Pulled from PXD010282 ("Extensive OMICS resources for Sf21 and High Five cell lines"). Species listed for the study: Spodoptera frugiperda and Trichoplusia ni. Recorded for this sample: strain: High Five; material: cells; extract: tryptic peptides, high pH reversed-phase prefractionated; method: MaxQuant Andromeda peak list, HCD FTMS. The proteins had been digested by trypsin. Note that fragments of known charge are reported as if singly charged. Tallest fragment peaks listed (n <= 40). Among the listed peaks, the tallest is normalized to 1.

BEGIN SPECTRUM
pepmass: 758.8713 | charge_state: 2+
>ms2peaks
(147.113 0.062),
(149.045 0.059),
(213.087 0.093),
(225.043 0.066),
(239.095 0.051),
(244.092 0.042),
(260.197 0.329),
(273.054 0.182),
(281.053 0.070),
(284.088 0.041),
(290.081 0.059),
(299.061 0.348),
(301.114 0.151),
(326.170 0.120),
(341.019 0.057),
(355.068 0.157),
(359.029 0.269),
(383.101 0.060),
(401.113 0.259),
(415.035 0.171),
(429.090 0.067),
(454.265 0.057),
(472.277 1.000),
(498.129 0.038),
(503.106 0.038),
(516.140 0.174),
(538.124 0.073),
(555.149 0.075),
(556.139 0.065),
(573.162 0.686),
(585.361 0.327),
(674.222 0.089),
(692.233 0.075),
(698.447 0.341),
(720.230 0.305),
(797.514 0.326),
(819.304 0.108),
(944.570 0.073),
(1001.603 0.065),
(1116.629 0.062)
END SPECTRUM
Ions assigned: [(147.113, "y1"), (213.087, "int PD"), (244.092, "int QD"), (260.197, "y2"), (273.054, "b2"), (301.114, "int QDG"), (326.170, "int LPD"), (383.101, "b3-H2O"), (401.113, "b3"), (454.265, "y4-H2O"), (472.277, "y4"), (498.129, "b4-H2O"), (516.140, "b4"), (555.149, "b5-H2O"), (556.139, "b5-NH3"), (573.162, "b5"), (585.361, "y5"), (692.233, "a6"), (698.447, "y6"), (720.230, "b6"), (797.514, "y7"), (819.304, "b7"), (1001.603, "y9"), (1116.629, "y10")]
Proposed sequence: C[Pyro-carbamidomethyl]EQDGFVLLPDLK
ID confidence: 0.75